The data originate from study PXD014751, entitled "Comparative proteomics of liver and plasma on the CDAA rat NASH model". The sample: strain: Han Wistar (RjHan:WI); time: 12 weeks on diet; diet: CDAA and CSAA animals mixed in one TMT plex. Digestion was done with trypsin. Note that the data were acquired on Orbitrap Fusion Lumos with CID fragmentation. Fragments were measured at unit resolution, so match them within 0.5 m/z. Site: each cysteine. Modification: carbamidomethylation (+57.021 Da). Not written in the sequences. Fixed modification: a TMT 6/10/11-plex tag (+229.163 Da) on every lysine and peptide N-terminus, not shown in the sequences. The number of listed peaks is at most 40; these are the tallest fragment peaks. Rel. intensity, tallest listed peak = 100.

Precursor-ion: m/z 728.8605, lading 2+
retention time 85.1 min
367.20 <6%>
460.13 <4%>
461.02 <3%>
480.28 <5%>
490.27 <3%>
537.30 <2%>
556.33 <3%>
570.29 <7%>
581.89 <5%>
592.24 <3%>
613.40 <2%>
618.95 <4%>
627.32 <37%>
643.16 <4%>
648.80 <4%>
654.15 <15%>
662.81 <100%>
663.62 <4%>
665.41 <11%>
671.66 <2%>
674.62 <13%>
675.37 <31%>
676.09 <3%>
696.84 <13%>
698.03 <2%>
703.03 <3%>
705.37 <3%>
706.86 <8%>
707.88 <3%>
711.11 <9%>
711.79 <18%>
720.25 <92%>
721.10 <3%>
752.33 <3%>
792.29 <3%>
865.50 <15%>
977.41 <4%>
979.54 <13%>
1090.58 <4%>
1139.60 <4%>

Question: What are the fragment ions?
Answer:
m/z 592.24: y5
m/z 705.37: y6
m/z 792.29: y7
m/z 977.41: y9
m/z 1090.58: y10
m/z 367.20: b1
m/z 480.28: b2
m/z 537.30: b3
m/z 665.41: b4
m/z 752.33: b5
m/z 865.50: b6
m/z 979.54: b7
m/z 1139.60: b8
m/z 627.32: b9 2+
m/z 662.81: b10 2+
m/z 460.13: y4-H2O
m/z 720.25: prec-H2O 2+

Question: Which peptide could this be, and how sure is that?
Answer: HLGQSLNCNAN (very high)

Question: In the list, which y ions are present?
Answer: y5, y6, y7, y9 and y10.

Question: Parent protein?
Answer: T-kininogen 1 (Map1, P01048), residues 343 to 353; the same sequence is also encoded elsewhere (other genes: 4).

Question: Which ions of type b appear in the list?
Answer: b1, b2, b3, b4, b5, b6, b7, b8, b9 and b10.